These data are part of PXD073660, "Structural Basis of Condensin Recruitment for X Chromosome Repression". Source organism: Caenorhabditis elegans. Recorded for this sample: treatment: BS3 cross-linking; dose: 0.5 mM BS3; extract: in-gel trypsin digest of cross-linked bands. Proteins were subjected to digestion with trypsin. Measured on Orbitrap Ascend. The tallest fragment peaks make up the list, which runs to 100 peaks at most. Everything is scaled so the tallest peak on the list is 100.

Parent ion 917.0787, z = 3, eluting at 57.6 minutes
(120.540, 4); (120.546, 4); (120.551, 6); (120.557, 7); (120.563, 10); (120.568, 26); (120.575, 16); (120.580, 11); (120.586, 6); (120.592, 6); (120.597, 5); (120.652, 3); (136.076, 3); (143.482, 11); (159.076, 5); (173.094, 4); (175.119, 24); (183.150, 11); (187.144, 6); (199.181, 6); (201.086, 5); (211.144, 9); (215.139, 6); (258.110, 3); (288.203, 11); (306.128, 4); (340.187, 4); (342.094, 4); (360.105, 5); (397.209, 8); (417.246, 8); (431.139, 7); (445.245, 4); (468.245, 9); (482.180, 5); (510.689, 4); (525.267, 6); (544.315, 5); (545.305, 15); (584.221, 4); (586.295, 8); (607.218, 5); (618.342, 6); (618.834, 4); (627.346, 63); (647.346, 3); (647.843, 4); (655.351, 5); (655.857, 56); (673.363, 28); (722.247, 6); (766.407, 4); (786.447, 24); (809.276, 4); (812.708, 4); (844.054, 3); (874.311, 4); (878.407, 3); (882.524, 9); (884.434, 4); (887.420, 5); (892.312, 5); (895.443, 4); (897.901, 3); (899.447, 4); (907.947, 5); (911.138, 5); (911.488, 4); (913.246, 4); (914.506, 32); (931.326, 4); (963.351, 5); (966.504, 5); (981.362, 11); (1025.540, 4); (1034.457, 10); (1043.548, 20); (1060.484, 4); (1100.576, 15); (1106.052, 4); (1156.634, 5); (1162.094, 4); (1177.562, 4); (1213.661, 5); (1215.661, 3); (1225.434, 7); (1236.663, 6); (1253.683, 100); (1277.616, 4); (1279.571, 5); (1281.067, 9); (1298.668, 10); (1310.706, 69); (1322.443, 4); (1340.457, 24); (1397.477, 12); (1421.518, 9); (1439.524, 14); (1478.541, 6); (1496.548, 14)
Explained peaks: y1 +R = 175.119; y2 +I = 288.203; y3 +E = 417.246; y4 +Q = 545.305; y5 +Q = 673.363; y6 +I = 786.447; y7 +Q = 914.506; y8 +E = 1043.548; y9 +L = 1156.634; y10 +P = 1253.683; y10^2+ = 627.346; b5 = 607.218; b6 +D = 722.247; b7 +S = 809.276; b9 +TA = 981.362; b11 +ED = 1225.434; b12 +D[Carbamidomethyl] = 1397.477; b13 +V = 1496.548; y5-18 = 655.351; y8-18 = 1025.540; y10-17 = 1236.663; y10-18^2+ = 618.342; y10-17^2+ = 618.834; b8-18 = 892.312; b9-18 = 963.351; b13-18 = 1478.541; a2 = 306.128; internal TA = 173.094; internal PL-28 = 183.150; internal AE = 201.086; internal PL = 211.144; internal EQ = 258.110; internal PLE = 340.187; internal PLEQ = 468.245
Candidate peptides:
#1 M[Oxidation]WSGEDSTAEDD[Carbamidomethyl]VPLEQIQQEIR (prob. 0.45)
#2 M[Oxidation]WSGEDSTAE[Carbamidomethyl]DDVPLEQIQQEIR (prob. 0.15)
#3 M[Oxidation]WSGEDSTAED[Carbamidomethyl]DVPLEQIQQEIR (prob. 0.05)
The peaks do not settle the modification site.
Measured neutral mass: 2748.214 Da